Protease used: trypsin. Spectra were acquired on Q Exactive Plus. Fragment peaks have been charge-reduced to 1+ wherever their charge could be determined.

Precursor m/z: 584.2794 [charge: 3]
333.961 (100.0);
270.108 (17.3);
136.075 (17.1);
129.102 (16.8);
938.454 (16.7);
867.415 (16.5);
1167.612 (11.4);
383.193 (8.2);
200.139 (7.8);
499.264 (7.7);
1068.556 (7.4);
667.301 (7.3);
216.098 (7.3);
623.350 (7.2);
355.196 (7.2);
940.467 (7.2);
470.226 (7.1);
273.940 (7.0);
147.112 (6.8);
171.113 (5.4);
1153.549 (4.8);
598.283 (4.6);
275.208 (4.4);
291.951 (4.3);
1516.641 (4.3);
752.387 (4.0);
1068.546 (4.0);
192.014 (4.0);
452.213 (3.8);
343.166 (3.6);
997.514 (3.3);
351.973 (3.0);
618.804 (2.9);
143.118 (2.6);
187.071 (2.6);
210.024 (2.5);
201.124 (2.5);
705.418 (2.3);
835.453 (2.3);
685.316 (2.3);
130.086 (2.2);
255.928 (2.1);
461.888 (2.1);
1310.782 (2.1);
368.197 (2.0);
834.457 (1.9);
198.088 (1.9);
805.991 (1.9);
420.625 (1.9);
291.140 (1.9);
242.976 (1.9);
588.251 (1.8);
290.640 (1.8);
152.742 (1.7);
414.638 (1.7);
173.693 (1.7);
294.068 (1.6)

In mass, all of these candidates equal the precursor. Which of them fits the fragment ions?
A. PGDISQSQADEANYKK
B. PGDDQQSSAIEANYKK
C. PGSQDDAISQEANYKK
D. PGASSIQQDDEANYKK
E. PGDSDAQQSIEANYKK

Choice A, PGDISQSQADEANYKK.

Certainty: 0.99
Fragment assignments: 147.112 [y1], 275.208 [y2], 623.350 [y5], 752.387 [y6], 867.415 [y7], 938.454 [y8], 1153.549 [y10], 270.108 [b3], 383.193 [b4], 470.226 [b5], 598.283 [b6], 685.316 [b7], 129.102 [y1-H2O], 130.086 [y1-NH3], 452.213 [b5-H2O], 667.301 [b7-H2O], 355.196 [a4], 136.075 [imm Y]